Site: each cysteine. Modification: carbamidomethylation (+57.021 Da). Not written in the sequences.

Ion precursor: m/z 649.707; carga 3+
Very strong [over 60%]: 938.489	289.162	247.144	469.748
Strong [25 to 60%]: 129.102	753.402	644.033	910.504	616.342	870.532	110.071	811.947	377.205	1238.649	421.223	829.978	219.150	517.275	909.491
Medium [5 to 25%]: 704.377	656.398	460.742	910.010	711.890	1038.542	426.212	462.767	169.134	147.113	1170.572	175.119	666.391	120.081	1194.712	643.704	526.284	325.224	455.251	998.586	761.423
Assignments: 175.119 [y1 +R] | 289.162 [y2 +N] | 517.275 [y4 +ID] | 616.342 [y5 +V] | 753.402 [y6 +H] | 377.205 [y6^2+] | 909.491 [y8 +GV] | 455.251 [y8^2+] | 1038.542 [y9 +E] | 1238.649 [y11 +SL] | 711.890 [y13^2+ +AI] | 761.423 [y14^2+ +V] | 811.947 [y15^2+ +T] | 910.010 [y17^2+ +PV] | 325.224 [b3 +KPV] | 1194.712 [b12] | 666.391 [b13^2+ +H] | 829.978 [b16^2+ +VID] | 643.704 [p-H2O^3+] | 644.033 [p-NH3^3+] | 110.071 [Imm-H] | 910.504 [y17^2+ isotope]
What it could be:
1. KPVTVAISLEGVHVIDNR 0.99
Chemical formula: C86H147N25O26
Calculated mass: 1946.0949 Da
Backbone bonds with an ion: 12 of 17
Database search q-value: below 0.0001
Protein: FERM domain-containing protein 8 (Frmd8, Q3UFK8)
Residues: 291-308
Protein's organism: Mus musculus
Measured neutral mass: 1946.099 Da
Order not shown by the fragments: P2-V3, A6-I7, S8-L9, G11-V12, I15-D16

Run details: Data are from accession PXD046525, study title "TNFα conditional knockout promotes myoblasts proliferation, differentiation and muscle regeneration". The material is from Mus musculus. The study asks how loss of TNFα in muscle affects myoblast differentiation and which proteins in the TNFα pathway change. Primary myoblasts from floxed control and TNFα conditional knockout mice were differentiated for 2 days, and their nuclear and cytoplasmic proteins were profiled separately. Conditions of this sample: material: primary myoblasts; genotype: floxed control (Tnf flox); time: 2 days differentiation; extract: cytoplasmic protein fraction. Digest: trypsin. Which instrument and fragmentation? Orbitrap Exploris 480 and HCD.